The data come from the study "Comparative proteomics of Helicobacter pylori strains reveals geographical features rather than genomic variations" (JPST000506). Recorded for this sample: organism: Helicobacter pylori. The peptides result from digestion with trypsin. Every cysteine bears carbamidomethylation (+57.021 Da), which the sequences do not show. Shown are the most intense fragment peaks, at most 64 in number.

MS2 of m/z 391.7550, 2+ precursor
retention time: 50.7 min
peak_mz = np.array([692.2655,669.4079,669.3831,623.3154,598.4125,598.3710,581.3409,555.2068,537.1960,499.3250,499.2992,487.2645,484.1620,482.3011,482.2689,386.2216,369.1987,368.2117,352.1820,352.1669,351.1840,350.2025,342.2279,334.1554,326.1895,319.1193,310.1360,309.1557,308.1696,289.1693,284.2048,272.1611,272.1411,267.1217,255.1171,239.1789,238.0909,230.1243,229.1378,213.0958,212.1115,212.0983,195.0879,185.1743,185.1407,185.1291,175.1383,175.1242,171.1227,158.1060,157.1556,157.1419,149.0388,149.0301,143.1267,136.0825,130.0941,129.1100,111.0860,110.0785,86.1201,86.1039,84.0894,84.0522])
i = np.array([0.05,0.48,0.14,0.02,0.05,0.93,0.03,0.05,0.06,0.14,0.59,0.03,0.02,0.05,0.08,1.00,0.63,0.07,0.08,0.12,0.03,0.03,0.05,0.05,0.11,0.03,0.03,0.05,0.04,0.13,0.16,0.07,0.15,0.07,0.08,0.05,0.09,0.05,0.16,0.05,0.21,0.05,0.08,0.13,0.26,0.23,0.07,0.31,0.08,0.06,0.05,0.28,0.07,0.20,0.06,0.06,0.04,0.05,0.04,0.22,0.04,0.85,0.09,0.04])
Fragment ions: 386.2216 is y3, 499.2992 is y4, 598.3710 is y5, 669.4079 is y6, 185.1291 is b2, 272.1411 is y2-NH3, 482.2689 is y4-NH3, 581.3409 is y5-NH3
Candidate peptides:
- LAVLPNR, almost certain, 99%
PTMs: none
Monoisotopic mass: 781.4810 Da
Share of listed intensity explained: 36%
Backbone bonds with an ion: 4 of 6
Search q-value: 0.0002
Measured neutral mass: 781.495 Da
Order taken from the database: P5-R7